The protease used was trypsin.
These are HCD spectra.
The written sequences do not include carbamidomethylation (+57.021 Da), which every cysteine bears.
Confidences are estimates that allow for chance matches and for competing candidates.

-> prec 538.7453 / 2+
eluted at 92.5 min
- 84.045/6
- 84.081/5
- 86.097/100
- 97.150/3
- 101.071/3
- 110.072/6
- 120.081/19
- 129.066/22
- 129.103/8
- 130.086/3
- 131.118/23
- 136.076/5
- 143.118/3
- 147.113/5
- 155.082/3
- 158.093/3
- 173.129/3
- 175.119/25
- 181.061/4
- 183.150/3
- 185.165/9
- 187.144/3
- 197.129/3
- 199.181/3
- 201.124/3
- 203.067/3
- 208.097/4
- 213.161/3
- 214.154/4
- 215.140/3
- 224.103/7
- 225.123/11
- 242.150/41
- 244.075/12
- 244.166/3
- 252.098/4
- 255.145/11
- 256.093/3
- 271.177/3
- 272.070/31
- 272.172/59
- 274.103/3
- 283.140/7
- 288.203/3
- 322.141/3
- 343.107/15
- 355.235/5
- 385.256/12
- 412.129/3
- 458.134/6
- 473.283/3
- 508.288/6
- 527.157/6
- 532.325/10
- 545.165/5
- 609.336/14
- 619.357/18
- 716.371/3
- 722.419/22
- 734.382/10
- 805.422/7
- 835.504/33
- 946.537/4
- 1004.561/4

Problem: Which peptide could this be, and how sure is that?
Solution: [Gln->pyro-Glu]-QCADSFIPR
Certainty: 0.99

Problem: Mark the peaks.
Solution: 84.045: a(1), 86.097: immonium L/I, 101.071: immonium Q, 120.081: immonium F, 158.093: y(1)-NH3, 175.119: y(1), 203.067: int. DS, 244.075: a(2), 255.145: y(2)-NH3, 256.093: int. ADS-H2O, 272.070: b(2), 272.172: y(2), 274.103: int. ADS, 343.107: b(3), 385.256: y(3), 458.134: b(4), 527.157: b(5)-H2O, 532.325: y(4), 545.165: b(5), 619.357: y(5), 716.371: y(6)-H2O, 734.382: y(6), 805.422: y(7)

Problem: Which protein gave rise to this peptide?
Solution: IgE-binding protein (Iap, P03975), residues 200 to 208 (other genes whose proteins hold it: 3).

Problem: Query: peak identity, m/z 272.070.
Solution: You are looking at b(2) at m/z 272.070, which corresponds to the first 2 residues (QC), charge 1+.

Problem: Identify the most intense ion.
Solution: The signal at m/z 86.097 corresponds to immonium L/I, namely the immonium ion of leucine or isoleucine.

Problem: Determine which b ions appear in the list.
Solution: b2, b3, b4 and b5.